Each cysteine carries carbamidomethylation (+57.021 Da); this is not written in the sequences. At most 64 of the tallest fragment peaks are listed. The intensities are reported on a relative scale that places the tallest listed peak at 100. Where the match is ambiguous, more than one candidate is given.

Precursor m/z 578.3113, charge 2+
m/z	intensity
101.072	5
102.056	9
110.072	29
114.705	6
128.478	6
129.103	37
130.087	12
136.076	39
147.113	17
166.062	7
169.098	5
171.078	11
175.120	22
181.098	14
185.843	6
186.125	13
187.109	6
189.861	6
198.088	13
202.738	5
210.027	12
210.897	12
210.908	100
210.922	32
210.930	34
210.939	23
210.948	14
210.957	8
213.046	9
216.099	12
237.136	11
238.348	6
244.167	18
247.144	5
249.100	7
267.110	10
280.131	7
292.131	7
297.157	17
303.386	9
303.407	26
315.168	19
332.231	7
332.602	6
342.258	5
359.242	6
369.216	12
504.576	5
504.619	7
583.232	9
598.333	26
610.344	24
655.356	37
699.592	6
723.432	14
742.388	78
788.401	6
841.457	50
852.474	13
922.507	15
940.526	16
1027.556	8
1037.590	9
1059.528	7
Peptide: QSVVSGPPTQR
Confidence in the match: 0.99
Modifications: none; Formula: C48H82N16O17; Theoretical neutral mass: 1154.6044 Da; Error: +3.2 ppm; Bond coverage: 7 of 10; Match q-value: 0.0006; Organism: Drosophila melanogaster; Neutral mass: 1154.608 Da; Order not shown by the fragments: P7-Q10
Ions assigned: {"175.12": "y1", "598.33": "y5", "655.36": "y6", "742.39": "y7", "841.46": "y8", "940.53": "y9", "1027.56": "y10", "216.10": "b2", "315.17": "b3", "922.51": "y9-H2O", "198.09": "b2-H2O", "297.16": "b3-H2O", "101.07": "a1"}

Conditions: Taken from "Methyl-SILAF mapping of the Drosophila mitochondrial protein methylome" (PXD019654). Biological source: Drosophila melanogaster. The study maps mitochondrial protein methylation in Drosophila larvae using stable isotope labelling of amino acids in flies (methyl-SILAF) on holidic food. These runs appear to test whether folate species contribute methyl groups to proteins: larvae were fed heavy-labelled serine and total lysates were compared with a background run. The sample was digested using trypsin. Which fragmentation method? HCD.